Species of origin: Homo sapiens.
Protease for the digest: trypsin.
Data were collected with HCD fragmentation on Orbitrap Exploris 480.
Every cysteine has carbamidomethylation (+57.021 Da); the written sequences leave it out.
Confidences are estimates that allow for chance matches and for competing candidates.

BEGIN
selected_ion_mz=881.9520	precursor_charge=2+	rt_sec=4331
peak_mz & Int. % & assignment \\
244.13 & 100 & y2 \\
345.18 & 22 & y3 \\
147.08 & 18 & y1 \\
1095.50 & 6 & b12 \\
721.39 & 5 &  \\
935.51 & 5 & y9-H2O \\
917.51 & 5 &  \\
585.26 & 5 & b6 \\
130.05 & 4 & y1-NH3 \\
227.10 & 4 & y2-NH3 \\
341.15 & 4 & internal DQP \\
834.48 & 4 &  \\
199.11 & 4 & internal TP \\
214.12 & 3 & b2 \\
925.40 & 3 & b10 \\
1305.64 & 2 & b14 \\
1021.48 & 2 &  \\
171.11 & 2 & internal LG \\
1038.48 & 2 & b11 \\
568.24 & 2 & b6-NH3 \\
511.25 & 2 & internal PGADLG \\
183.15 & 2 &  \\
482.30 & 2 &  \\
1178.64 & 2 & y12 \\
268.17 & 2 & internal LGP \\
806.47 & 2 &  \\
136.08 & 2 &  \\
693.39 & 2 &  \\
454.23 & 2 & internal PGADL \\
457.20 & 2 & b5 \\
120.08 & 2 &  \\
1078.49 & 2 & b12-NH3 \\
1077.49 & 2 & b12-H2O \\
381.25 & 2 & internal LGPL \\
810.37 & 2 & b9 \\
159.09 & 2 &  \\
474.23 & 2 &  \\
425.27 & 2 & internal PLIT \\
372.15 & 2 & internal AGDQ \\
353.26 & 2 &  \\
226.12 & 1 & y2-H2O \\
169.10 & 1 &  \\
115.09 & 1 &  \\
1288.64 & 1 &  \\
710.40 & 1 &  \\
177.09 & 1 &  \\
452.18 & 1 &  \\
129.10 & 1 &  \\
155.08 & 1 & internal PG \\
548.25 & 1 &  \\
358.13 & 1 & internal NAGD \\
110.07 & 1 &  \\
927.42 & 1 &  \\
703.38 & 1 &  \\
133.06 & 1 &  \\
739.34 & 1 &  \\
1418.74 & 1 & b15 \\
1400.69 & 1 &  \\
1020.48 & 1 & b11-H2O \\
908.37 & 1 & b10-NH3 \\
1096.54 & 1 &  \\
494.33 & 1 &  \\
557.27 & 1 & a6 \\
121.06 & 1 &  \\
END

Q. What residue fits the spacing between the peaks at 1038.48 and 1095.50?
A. The observed gap, 57.02, agrees with the residue mass of glycine (G), 57.02.

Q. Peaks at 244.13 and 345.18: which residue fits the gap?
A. Gap: 101.05 | Match: threonine (T) | Residue mass: 101.05

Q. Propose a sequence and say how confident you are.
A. VNAGDQPGADLGPLITPQ (confidence 99%)

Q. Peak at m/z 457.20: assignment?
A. That peak, m/z 457.20, is b5: the first 5 residues (VNAGD), charge 1+.

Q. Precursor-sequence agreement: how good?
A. The theoretical m/z is 881.9521, which gives an error of -0.2 ppm.